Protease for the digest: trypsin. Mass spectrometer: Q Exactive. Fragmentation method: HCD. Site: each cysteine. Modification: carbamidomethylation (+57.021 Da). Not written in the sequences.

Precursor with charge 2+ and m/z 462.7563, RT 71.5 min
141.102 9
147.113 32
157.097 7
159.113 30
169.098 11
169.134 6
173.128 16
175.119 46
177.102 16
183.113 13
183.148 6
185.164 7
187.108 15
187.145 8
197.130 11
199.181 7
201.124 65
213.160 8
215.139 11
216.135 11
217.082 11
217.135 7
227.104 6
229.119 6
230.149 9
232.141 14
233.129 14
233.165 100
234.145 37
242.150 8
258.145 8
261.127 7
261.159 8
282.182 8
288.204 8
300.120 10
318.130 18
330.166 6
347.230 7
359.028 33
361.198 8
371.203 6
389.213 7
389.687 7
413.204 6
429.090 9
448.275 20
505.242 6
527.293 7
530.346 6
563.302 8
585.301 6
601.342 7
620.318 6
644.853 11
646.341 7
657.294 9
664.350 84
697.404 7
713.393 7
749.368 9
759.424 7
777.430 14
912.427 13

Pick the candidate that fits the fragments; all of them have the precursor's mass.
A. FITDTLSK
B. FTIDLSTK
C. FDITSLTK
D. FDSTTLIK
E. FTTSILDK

Chosen: A (FITDTLSK).

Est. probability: 0.99
Fragment assignments:
y1	147.11
y2-H2O	216.14
a2	233.17
y2	234.15
b2	261.16
int. TDT-H2O	300.12
int. TDT	318.13
int. ITD	330.17
y3	347.23
y4	448.28
y5	563.30
y6-H2O	646.34
y6	664.35
y7-H2O	759.42
y7	777.43